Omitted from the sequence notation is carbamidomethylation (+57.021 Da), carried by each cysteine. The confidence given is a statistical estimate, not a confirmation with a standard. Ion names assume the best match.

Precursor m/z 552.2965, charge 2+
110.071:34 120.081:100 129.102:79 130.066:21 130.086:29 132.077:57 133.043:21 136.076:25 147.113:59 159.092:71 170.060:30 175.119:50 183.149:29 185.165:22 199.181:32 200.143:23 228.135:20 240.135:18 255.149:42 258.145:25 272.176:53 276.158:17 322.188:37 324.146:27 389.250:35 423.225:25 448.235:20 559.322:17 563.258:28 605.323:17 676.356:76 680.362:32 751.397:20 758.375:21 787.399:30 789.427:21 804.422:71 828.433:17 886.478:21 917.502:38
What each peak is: {"159.092": "immonium W", "175.119": "y1", "272.176": "a2", "389.250": "y3", "605.323": "y5", "676.356": "y6", "787.399": "y7-NH3", "804.422": "y7", "828.433": "b7", "917.502": "y8"}
First choice: WLQATDLTR, probability 0.99
Modifications: none
Elemental formula: C49H78N14O15
Calculated monoisotopic mass: 1102.5771 Da
Intensity explained: 32%
Bond coverage: 7 of 8
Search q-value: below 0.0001
Order taken from the database: T5-D6

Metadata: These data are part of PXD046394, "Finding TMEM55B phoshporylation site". The biological source of the sample is Homo sapiens. Experimental condition: strain: U2OS; material: cells; genotype: TMEM55B wild type-GFP expression (adenovirus); treatment: sodium arsenite; dose: 300 µM; time: 2 h; extract: GFP pull-down, gel band, chymotrypsin digest. Measured on Orbitrap Fusion Lumos (HCD).